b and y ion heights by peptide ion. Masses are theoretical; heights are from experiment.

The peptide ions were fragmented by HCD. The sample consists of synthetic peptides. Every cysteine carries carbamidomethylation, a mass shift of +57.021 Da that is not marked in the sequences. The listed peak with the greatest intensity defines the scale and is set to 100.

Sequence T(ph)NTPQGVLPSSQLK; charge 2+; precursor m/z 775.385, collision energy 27
moz 147.113; y 4.0; label y1
moz 260.197; y 4.0; label y2
moz 296.064; y 5.0; label b2
moz 388.255; y 1.0; label y3
moz 397.112; y 6.0; label b3
moz 475.287; y 3.0; label y4
moz 528.806; y 1.0; label y10^2
moz 562.320; y 3.0; label y5
moz 577.332; y 100.0; label y11^2
moz 627.856; y 15.0; label y12^2
moz 659.372; y 65.0; label y6
moz 772.456; y 48.0; label y7
moz 778.313; y 1.0; label b7
moz 871.525; y 10.0; label y8
moz 891.397; y 2.0; label b8
moz 928.546; y 22.0; label y9
moz 1056.605; y 5.0; label y10
moz 1153.658; y 57.0; label y11
moz 1254.705; y 2.0; label y12

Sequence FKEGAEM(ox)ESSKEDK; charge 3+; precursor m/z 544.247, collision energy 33
moz 147.113; y 29.3; label y1
moz 260.142; y 1.1; label y4^2
moz 262.140; y 54.3; label y2
moz 276.171; y 58.7; label b2
moz 303.658; y 3.3; label y5^2
moz 331.661; y 3.3; label b6^2
moz 347.174; y 10.9; label y6^2
moz 391.182; y 14.1; label y3
moz 405.213; y 22.8; label b3
moz 411.696; y 2.2; label y7^2
moz 462.235; y 2.2; label b4
moz 469.700; y 2.2; label b8^2
moz 485.213; y 19.6; label y8^2
moz 513.216; y 1.1; label b9^2
moz 519.277; y 9.8; label y4
moz 533.272; y 4.3; label b5
moz 549.735; y 13.0; label y9^2
moz 585.253; y 13.0; label y10^2
moz 606.309; y 21.7; label y5
moz 613.764; y 53.3; label y11^2
moz 620.779; y 1.1; label b11^2
moz 662.314; y 12.0; label b6
moz 678.285; y 100.0; label y12^2
moz 685.301; y 6.5; label b12^2
moz 693.341; y 33.7; label y6
moz 742.333; y 22.8; label y13^2
moz 742.814; y 18.5; label b13^2
moz 809.350; y 2.2; label b7
moz 822.384; y 20.7; label y7
moz 938.392; y 1.1; label b8
moz 969.419; y 8.7; label y8
moz 1098.462; y 3.3; label y9

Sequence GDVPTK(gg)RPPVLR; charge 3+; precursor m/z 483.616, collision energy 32
moz 173.056; y 2.0; label b2
moz 175.119; y 3.0; label y1
moz 272.124; y 1.0; label b3
moz 490.312; y 3.0; label y7^2
moz 540.835; y 11.0; label y8^2
moz 581.377; y 7.0; label y5
moz 589.362; y 100.0; label y9^2
moz 638.896; y 6.0; label y10^2

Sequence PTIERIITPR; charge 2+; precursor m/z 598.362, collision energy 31
moz 175.119; y 100.0; label y1
moz 199.108; y 38.0; label b2
moz 272.172; y 46.0; label y2
moz 373.219; y 31.0; label y3
moz 378.248; y 92.0; label y6^2
moz 462.779; y 11.0; label b8^2
moz 486.303; y 23.0; label y4
moz 499.311; y 9.0; label y8^2
moz 549.835; y 18.0; label y9^2
moz 597.336; y 22.0; label b5
moz 599.388; y 43.0; label y5
moz 710.420; y 10.0; label b6
moz 823.504; y 37.0; label b7
moz 924.551; y 42.0; label b8

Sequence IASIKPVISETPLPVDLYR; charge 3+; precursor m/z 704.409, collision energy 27
moz 175.119; y 3.0; label y1
moz 185.128; y 14.0; label b2
moz 272.160; y 4.0; label b3
moz 381.711; y 31.0; label y6^2
moz 385.245; y 3.0; label b4
moz 411.776; y 1.0; label b8^2
moz 438.253; y 2.0; label y7^2
moz 451.266; y 4.0; label y3
moz 486.779; y 21.0; label y8^2
moz 513.340; y 3.0; label b5
moz 519.813; y 4.0; label b10^2
moz 537.303; y 10.0; label y9^2
moz 566.293; y 5.0; label y4
moz 570.337; y 7.0; label b11^2
moz 618.864; y 3.0; label b12^2
moz 665.362; y 3.0; label y5
moz 709.461; y 5.0; label b7
moz 762.414; y 100.0; label y6
moz 822.545; y 13.0; label b8
moz 875.499; y 9.0; label y7
moz 909.577; y 5.0; label b9
moz 964.049; y 5.0; label y17^2
moz 972.551; y 77.0; label y8
moz 999.567; y 3.0; label y18^2
moz 1038.619; y 15.0; label b10
moz 1073.599; y 6.0; label y9
moz 1139.667; y 18.0; label b11
moz 1289.674; y 2.0; label y11
moz 1349.804; y 2.0; label b13

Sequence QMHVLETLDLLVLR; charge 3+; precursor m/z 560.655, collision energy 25
moz 175.119; y 7.0; label y1
moz 250.681; y 3.0; label y4^2
moz 288.203; y 18.0; label y2
moz 307.223; y 9.0; label y5^2
moz 364.737; y 1.0; label y6^2
moz 369.684; y 3.0; label b6^2
moz 387.271; y 75.0; label y3
moz 397.165; y 2.0; label b3
moz 420.208; y 16.0; label b7^2
moz 421.279; y 3.0; label y7^2
moz 476.750; y 6.0; label b8^2
moz 496.234; y 5.0; label b4
moz 500.355; y 89.0; label y4
moz 534.263; y 42.0; label b9^2
moz 590.805; y 12.0; label b10^2
moz 609.318; y 7.0; label b5
moz 613.440; y 40.0; label y5
moz 647.347; y 3.0; label b11^2
moz 728.466; y 100.0; label y6
moz 738.360; y 16.0; label b6
moz 839.408; y 37.0; label b7
moz 841.551; y 11.0; label y7
moz 942.598; y 5.0; label y8
moz 952.492; y 6.0; label b8
moz 1067.519; y 34.0; label b9
moz 1180.603; y 9.0; label b10

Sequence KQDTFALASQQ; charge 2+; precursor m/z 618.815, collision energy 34
moz 147.076; y 100.0; label y1
moz 257.161; y 6.0; label b2
moz 275.135; y 17.0; label y2
moz 346.174; y 5.0; label b6^2
moz 362.167; y 16.0; label y3
moz 372.188; y 9.0; label b3
moz 402.716; y 7.0; label b7^2
moz 433.204; y 6.0; label y4
moz 438.235; y 4.0; label b8^2
moz 473.235; y 5.0; label b4
moz 481.751; y 2.0; label b9^2
moz 546.288; y 2.0; label y5
moz 620.304; y 10.0; label b5
moz 691.341; y 40.0; label b6
moz 804.425; y 31.0; label b7
moz 875.462; y 17.0; label b8
moz 962.494; y 6.0; label b9
moz 1090.553; y 3.0; label b10

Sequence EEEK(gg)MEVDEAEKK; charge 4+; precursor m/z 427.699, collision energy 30
moz 138.108; y 2.0; label y2^2
moz 147.113; y 22.0; label y1
moz 238.147; y 9.0; label y4^2
moz 259.092; y 9.0; label b2
moz 273.480; y 1.0; label y7^3
moz 275.208; y 50.0; label y2
moz 302.669; y 12.0; label y5^2
moz 360.182; y 38.0; label y6^2
moz 404.250; y 18.0; label y3
moz 409.716; y 57.0; label y7^2
moz 440.887; y 1.0; label y10^3
moz 474.238; y 33.0; label y8^2
moz 475.287; y 51.0; label y4
moz 539.758; y 27.0; label y9^2
moz 604.330; y 44.0; label y5
moz 630.273; y 3.0; label b4
moz 719.357; y 100.0; label y6
moz 818.425; y 28.0; label y7
moz 947.468; y 10.0; label y8
moz 1078.509; y 2.0; label y9